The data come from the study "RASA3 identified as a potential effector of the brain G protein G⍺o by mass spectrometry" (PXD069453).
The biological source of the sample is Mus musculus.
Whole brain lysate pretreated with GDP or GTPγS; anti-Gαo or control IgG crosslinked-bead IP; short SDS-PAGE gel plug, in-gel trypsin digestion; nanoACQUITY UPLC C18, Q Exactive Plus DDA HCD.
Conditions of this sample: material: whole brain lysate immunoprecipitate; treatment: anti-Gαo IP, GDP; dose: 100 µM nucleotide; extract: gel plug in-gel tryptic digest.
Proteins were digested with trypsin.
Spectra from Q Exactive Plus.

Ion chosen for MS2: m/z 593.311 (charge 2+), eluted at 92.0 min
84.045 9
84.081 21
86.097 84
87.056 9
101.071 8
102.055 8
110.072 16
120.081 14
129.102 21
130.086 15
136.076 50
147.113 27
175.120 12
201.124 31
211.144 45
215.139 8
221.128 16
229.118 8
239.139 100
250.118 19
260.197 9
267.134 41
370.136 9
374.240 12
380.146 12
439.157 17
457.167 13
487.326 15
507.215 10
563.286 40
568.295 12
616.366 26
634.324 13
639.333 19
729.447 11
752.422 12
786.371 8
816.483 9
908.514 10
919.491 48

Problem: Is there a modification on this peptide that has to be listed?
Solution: Yes, list cyclisation to pyroglutamate on the N-terminus.

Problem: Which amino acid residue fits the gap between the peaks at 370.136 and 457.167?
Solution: The spacing of 87.031 matches serine (S), whose residue mass is 87.032.

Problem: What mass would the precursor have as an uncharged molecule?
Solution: M = (m/z − 1.00728) × 2 = 1184.607 Da.

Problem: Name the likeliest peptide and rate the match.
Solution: (pyro)-QGSNSIEINIK
Estimated confidence: 0.99

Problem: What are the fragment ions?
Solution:
- 84.045: a1
- 84.081: K-NH3 immonium
- 86.097: L/I immonium
- 87.056: N immonium
- 101.071: Q immonium
- 102.055: E immonium
- 129.102: y1-H2O
- 130.086: y1-NH3
- 147.113: y1
- 260.197: y2
- 370.136: b4
- 374.240: y3
- 439.157: b5-H2O
- 457.167: b5
- 487.326: y4
- 616.366: y5
- 729.447: y6
- 816.483: y7

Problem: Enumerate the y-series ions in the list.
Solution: y1, y2, y3, y4, y5, y6 and y7.

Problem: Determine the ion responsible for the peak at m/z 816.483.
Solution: The identity of the m/z 816.483 peak is y7: the last 7 residues (SIEINIK), charge 1+.

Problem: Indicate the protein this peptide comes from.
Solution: LIM and calponin homology domains-containing protein 1 (Limch1, Q3UH68), residues 609 to 619.

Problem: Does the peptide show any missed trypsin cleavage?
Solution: There are none.